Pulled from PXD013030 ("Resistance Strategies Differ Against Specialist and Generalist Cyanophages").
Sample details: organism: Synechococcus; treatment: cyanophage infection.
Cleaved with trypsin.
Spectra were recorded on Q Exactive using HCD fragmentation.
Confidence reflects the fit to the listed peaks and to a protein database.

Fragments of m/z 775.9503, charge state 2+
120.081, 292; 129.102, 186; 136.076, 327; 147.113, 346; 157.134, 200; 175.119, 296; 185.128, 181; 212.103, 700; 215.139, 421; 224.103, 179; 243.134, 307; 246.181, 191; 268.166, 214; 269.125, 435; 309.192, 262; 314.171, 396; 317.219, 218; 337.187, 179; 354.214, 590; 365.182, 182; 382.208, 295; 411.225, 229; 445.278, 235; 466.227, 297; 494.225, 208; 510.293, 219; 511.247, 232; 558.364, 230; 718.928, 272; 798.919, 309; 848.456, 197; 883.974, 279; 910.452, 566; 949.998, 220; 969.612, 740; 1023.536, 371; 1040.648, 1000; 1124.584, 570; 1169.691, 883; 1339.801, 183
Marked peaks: 147.113 [y(1) +K], 246.181 [y(2) +V], 317.219 [y(3) +A], 445.278 [y(4) +Q], 558.364 [y(5) +L], 969.612 [y(9)], 1040.648 [y(10) +A], 1169.691 [y(11) +E], 1339.801 [y(13) +GL], 718.928 [y(14)++ +P], 212.103 [b(2) +[+57.0215]-GP], 269.125 [b(3) +G], 382.208 [b(4) +L], 511.247 [b(5) +E], 129.102 [y(1)-H2O], 354.214 [a(4)], 215.139 [int. LE-CO], 243.134 [int. LE], 268.166 [int. PGL], 314.171 [int. LEA]
Candidate peptides:
#1 [+57.0215]-GPGLEAGLQILQAVK (0.65)
Precursor neutral mass: 1549.886 Da